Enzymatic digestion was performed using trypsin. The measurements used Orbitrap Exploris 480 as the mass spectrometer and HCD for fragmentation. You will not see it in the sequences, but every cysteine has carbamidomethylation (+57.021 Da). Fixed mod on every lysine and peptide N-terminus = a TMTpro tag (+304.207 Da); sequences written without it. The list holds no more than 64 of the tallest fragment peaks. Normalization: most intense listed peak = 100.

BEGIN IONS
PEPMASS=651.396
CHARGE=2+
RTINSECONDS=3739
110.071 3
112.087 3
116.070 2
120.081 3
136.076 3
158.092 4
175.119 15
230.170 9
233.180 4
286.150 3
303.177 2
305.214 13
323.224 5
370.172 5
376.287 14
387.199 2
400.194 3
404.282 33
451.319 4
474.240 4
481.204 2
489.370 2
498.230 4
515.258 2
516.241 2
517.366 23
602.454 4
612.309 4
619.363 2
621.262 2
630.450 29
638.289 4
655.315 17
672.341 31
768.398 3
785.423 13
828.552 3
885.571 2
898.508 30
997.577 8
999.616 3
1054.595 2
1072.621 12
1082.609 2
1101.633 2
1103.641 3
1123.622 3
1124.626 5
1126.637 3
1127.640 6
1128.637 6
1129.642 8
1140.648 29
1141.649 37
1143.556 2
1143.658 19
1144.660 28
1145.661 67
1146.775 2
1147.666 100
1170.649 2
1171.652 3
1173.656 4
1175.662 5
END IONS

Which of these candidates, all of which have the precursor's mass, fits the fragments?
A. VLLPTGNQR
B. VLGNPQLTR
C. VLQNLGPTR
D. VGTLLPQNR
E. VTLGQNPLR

Candidate A.

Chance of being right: 99%
Fragment matches:
112.087	imm R-NH3
158.092	y1-NH3
175.119	y1
286.150	y2-NH3
303.177	y2
305.214	intact tag
370.172	internal-PTGN
376.287	a1
400.194	y3-NH3
404.282	b1
474.240	y4
489.370	a2
498.230	internal-PTGNQ
517.366	b2
602.454	a3
630.450	b3
655.315	y6-NH3
672.341	y6
768.398	y7-NH3
785.423	y7
828.552	b5
885.571	b6
898.508	y8
999.616	b7